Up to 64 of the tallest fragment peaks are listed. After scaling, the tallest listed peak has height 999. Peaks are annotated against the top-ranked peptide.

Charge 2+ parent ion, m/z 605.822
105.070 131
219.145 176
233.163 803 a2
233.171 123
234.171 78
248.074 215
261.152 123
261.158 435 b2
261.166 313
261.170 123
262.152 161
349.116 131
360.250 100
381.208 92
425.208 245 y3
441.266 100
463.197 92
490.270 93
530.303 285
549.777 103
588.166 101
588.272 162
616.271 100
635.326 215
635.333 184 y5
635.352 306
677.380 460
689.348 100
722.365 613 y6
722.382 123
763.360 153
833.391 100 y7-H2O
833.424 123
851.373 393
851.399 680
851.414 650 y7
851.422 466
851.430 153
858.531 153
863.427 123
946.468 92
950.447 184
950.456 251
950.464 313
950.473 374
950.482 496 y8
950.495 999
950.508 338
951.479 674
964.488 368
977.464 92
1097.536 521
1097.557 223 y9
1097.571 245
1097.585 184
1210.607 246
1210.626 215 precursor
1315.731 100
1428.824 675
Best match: IFVESPIYDK
Confidence: high, 99%
Lower-ranked matches: none
Chemical formula: C58H87N11O17; Theoretical neutral mass: 1209.6281 Da; Intensity explained: 25%; Cleavages seen: 6 of 9; Source protein: Retinaldehyde dehydrogenase type 2 (D915_002288, A0A4E0RLL5); Location: 335-344; Taxon: Fasciola hepatica

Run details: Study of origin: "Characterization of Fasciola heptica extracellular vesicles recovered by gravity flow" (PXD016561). The sample derives from Fasciola hepatica. The study characterises the protein cargo of extracellular vesicles released in vitro by adult Fasciola hepatica and isolated by a gravity flow dialysis method, comparing it with vesicles from differential centrifugation, and tests their immunomodulatory effects on murine dendritic cells. The deposited data are a shotgun proteomics identification of the gravity-flow vesicles. Sample details: material: extracellular vesicles from excretory-secretory products; time: adult stage, 5 h culture; extract: gravity flow dialysis isolation. The protease here was trypsin.